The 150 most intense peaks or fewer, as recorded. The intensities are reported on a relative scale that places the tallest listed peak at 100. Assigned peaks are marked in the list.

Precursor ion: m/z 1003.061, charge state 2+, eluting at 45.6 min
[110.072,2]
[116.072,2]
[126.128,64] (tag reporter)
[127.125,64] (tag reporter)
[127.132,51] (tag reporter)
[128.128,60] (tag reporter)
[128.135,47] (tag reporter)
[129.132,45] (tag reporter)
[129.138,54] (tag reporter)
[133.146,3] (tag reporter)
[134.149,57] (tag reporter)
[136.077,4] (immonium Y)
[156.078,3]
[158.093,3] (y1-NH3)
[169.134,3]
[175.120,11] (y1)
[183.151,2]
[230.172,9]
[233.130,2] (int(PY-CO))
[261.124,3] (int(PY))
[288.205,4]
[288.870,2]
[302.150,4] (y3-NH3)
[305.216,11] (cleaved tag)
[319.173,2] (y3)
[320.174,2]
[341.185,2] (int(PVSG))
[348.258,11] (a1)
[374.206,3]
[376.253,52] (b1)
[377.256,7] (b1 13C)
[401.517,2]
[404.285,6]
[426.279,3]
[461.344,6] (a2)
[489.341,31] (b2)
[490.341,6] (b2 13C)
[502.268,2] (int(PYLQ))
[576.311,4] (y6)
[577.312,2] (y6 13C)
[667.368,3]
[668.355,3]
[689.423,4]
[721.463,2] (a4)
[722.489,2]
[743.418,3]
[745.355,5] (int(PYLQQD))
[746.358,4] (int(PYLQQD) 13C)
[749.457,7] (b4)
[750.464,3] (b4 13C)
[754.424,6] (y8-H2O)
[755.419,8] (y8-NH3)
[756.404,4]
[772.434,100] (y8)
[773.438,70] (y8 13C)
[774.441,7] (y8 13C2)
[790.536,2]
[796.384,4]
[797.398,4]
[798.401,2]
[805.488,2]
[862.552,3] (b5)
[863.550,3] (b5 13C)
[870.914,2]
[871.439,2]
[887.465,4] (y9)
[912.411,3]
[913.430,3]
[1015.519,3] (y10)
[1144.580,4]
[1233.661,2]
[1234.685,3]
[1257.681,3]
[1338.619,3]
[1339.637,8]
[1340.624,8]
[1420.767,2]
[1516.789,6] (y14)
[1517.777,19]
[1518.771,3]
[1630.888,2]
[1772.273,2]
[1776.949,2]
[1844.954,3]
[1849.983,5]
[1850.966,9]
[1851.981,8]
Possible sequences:
- [TMTpro]-ALPYLQQDPVSGLSGR (confidence 99%)
Modified residues: a TMTpro tag on the N-terminus
Calculated monoisotopic mass: 2004.0965 Da
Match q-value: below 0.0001
Protein's organism: Mus musculus
Measured neutral mass: 2004.107 Da

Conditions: Origin (species): Mus musculus. Cleaved with trypsin. Note that the instrument was Orbitrap Fusion Lumos.